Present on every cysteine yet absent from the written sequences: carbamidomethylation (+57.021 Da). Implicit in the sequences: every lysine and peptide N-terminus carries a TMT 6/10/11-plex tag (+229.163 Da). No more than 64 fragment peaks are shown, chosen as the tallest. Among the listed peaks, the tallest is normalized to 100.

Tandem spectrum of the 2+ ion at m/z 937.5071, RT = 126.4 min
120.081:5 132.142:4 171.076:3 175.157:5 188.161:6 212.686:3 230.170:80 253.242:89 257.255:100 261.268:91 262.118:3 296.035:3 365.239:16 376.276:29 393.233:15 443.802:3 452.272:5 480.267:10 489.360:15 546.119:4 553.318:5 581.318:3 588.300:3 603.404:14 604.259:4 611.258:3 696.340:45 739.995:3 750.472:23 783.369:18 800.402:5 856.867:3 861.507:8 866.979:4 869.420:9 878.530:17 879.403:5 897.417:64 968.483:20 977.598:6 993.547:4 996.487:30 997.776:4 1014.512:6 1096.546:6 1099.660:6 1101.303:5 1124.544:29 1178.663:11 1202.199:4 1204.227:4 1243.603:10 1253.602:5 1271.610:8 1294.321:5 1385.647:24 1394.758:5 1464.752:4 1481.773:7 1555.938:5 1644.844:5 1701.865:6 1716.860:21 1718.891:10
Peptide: YSTDSNVQFNLK
Conf.: 99%
Other contenders: none in contention
PTMs: only the fixed ones
Formula: C78[13C]8H134N18[15N]2O26
Mass error: +0.5 ppm
Share of listed intensity explained: 56%
Source protein: Collagen, type VI, alpha (MGAL_10B022863, A0A8B6H779)
Species: Mytilus galloprovincialis
Neutral mass: 1873.000 Da
Order taken from the database: none
Identified fragments:
120.081,imm. F
230.170,whole tag
262.118,int. FN
365.239,a1
376.276,y1
393.233,b1
452.272,a2
480.267,b2
489.360,y2
553.318,a3
581.318,b3
603.404,y3
696.340,b4
750.472,y4
783.369,b5
861.507,y5-NH3
869.420,a6
878.530,y5
879.403,b6-H2O
897.417,b6
968.483,a7
977.598,y6
996.487,b7
1096.546,a8
1124.544,b8
1178.663,y8
1253.602,b9-H2O
1271.610,b9
1385.647,b10
1394.758,y10
1464.752,y11-NH3
1481.773,y11

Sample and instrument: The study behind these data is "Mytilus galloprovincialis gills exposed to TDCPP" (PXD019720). The origin of the sample is Mytilus galloprovincialis. Experimental condition: run type: fraction series; material: gills; mixed conditions: control, solvent control (acetone) and TDCPP 10 µg/L at 7 and 28 days; extract: high pH reversed-phase peptide fraction; fraction: fraction 5. The peptides come from proteins digested with trypsin. Mass spectrometer: LTQ Orbitrap Elite.